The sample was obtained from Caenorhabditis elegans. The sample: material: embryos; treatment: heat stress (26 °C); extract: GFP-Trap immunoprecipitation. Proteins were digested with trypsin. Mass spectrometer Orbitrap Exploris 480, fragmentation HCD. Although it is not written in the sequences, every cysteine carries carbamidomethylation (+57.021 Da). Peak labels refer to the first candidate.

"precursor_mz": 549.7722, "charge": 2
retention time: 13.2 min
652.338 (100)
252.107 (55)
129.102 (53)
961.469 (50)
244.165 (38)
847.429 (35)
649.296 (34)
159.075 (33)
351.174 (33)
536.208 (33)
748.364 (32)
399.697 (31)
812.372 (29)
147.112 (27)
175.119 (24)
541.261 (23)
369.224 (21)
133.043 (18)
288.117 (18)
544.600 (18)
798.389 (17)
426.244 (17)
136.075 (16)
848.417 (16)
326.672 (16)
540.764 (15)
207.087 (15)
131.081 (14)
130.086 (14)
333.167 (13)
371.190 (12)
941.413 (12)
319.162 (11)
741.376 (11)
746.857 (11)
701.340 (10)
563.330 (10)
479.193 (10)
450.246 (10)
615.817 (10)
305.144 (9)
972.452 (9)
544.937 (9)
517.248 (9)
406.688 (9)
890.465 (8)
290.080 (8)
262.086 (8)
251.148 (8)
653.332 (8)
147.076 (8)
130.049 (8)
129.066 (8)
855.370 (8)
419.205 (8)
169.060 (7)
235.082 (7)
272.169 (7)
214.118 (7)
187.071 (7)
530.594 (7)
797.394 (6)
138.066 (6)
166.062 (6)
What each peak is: {"147.11": "y1", "319.16": "y3", "479.19": "y4", "536.21": "y5", "649.30": "y6", "748.36": "y7", "847.43": "y8", "961.47": "y9", "252.11": "b2", "351.17": "b3", "450.25": "b4", "563.33": "b5", "419.21": "b8++", "129.10": "y1-H2O", "130.09": "y1-NH3", "235.08": "b2-NH3", "333.17": "b3-H2O", "540.76": "prec-H2O++", "541.26": "prec-NH3++", "133.04": "immonium C(cam)"}
Putative peptide: HNVVLGCGDK 99%
Modifications: only the fixed ones; Calculated monoisotopic mass: 1097.5288 Da; Mass error: +1.0 ppm; Intensity explained: 43%; Backbone bonds with an ion: 9 of 9; Protein match: Protein HIRA (hira-1, Q09589)